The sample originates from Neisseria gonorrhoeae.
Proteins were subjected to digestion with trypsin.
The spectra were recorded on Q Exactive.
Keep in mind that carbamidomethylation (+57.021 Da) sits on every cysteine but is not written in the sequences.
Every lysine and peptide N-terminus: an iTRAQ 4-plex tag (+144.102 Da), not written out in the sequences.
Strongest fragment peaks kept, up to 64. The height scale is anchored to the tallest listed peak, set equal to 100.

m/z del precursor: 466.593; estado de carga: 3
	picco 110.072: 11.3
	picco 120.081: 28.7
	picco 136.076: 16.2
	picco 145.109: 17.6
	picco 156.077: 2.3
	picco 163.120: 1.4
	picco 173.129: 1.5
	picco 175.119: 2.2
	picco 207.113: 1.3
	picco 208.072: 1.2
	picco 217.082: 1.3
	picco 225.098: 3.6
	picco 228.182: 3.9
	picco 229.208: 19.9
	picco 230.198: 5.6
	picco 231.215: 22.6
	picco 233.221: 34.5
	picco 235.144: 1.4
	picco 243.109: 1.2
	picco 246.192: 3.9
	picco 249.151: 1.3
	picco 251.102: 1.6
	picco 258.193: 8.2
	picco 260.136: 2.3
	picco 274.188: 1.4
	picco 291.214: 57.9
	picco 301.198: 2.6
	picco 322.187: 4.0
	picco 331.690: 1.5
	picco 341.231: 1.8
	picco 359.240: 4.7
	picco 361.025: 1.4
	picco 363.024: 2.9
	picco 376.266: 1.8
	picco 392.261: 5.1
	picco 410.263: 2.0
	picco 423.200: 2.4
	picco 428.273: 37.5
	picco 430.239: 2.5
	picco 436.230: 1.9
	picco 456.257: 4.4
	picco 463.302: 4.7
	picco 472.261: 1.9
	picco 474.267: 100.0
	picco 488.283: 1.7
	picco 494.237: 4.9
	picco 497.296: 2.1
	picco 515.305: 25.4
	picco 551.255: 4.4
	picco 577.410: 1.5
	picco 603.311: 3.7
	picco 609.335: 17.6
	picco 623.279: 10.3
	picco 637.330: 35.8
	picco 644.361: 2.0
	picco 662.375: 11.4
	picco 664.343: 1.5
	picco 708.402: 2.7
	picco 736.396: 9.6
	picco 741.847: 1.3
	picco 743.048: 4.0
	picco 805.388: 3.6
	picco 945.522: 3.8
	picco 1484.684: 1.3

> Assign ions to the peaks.
291.214 is y1 +K, 428.273 is y2 +H, 515.305 is y3 +S, 662.375 is y4 +F, 331.690 is y4^2, 258.193 is b1 +L, 359.240 is b2 +T, 474.267 is b3 +D, 637.330 is b4 +Y, 736.396 is b5 +V, 274.188 is y1-NH3, 410.263 is y2-H2O, 497.296 is y3-H2O, 249.151 is y3-H2O^2, 644.361 is y4-H2O, 341.231 is b2-H2O, 456.257 is b3-H2O, 230.198 is a1, 609.335 is a4, 708.402 is a5, 217.082 is internal TD, 225.098 is internal SH, 110.072 is immonium H, 120.081 is immonium F, 136.076 is immonium Y, 145.109 is cleaved tag

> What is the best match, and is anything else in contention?
LTDYVFSHK
Posterior probability: 0.99

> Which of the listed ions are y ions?
y1, y2, y3 and y4.

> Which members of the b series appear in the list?
b1, b2, b3, b4 and b5.

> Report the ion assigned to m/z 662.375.
Identity of m/z 662.375: y4 - the last 4 residues (FSHK), charge 1+.

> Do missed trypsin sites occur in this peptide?
No.